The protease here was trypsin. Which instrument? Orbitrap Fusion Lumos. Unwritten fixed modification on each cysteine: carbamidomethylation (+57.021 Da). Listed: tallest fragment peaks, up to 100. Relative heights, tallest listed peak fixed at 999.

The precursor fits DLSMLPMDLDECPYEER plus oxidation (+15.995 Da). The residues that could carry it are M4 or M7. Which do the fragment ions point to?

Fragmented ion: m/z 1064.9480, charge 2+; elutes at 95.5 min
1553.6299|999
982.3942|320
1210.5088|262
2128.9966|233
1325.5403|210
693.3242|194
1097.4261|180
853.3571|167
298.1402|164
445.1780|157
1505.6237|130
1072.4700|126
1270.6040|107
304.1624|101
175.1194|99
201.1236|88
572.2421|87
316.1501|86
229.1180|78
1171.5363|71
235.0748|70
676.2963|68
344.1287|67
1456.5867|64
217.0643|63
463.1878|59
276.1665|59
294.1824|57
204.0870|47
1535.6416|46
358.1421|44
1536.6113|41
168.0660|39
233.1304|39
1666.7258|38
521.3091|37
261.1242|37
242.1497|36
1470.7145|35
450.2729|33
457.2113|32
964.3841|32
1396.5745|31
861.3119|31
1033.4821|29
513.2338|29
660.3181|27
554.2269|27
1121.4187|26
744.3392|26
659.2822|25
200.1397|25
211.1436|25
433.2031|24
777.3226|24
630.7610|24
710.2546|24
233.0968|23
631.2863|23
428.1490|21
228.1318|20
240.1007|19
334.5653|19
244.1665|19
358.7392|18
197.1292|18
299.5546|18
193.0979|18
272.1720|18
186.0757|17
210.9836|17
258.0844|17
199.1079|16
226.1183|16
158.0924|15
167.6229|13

The site is M4, and the peptide is written DLSM(ox)LPMDLDECPYEER. The ions b4+ at 463.1878, y11+ at 1456.5867 and y12+ at 1553.6299 fit M4 and not M7.

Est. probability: 0.99
Ions assigned:
ion	m/z
y1-NH3+	158.09
y1+	175.12
a2+	201.12
LP internal	211.14
SM(ox)-H2O internal	217.06
b2+	229.12
PY-CO internal	233.13
SM(ox) internal	235.07
PY internal	261.12
b3-H2O+	298.14
y2+	304.16
b3+	316.15
PMD internal	344.13
y3+	433.20
b4-H2O+	445.18
LPMD internal	457.21
b4+	463.19
PMDLD internal	572.24
y5-NH3+	676.30
y5+	693.32
y12++	777.32
y6+	853.36
y7-H2O+	964.38
y7+	982.39
y8+	1097.43
y9+	1210.51
y10+	1325.54
y11+	1456.59
y12-H2O+	1535.64
y12-NH3+	1536.61
y12+	1553.63
y13+	1666.73